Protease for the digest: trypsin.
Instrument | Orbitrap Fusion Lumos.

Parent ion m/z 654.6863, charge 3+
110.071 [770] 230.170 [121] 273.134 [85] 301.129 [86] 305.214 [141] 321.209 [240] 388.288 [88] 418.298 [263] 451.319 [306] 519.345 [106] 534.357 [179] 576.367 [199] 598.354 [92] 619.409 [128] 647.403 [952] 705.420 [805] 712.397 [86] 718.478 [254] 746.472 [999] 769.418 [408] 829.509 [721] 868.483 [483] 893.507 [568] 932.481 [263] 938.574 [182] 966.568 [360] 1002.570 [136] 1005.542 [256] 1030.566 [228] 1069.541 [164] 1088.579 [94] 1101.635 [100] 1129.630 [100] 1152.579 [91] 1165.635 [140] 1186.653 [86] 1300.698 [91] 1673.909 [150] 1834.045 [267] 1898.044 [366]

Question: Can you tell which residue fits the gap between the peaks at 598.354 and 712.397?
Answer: It works out to 114.043, which fits asparagine (N) (residue mass 114.043).

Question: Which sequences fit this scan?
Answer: [+304.2071]-LTGAVM[+15.9949]HYGNM[+15.9949]K[+304.2071]
Estimated confidence: 99%

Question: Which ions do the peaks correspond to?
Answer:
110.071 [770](immonium H) 230.170 [121](none) 273.134 [85](int(HY-CO)) 301.129 [86](int(HY)) 305.214 [141](cleaved tag) 321.209 [240](none) 388.288 [88](none) 418.298 [263](b1) 451.319 [306](y1) 519.345 [106](b2) 534.357 [179](y2-CH4SO) 576.367 [199](b3) 598.354 [92](y2) 619.409 [128](a4) 647.403 [952](b4) 705.420 [805](y4-CH4SO) 712.397 [86](y3) 718.478 [254](a5) 746.472 [999](b5) 769.418 [408](y4) 829.509 [721](b6-CH4SO) 868.483 [483](y5-CH4SO) 893.507 [568](b6) 932.481 [263](y5) 938.574 [182](none) 966.568 [360](b7-CH4SO) 1002.570 [136](a7) 1005.542 [256](y6-CH4SO) 1030.566 [228](b7) 1069.541 [164](y6) 1088.579 [94](none) 1101.635 [100](none) 1129.630 [100](b8-CH4SO) 1152.579 [91](y7-CH4SO) 1165.635 [140](none) 1186.653 [86](b9-CH4SO) 1300.698 [91](b10-CH4SO) 1673.909 [150](none) 1834.045 [267](none) 1898.044 [366](none)

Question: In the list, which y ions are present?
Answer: y1, y2, y3, y4, y5 and y6.

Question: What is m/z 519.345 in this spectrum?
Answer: Ion b2 is the peak at m/z 519.345: the first 2 residues (LT), charge 1+.

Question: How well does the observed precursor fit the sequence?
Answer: That is an error of +0.6 ppm, since the calculated m/z is 654.6859.

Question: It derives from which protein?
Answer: Myosin-2 (Myh2, G3UW82), residues 355 to 366 (other genes whose proteins hold it: 5).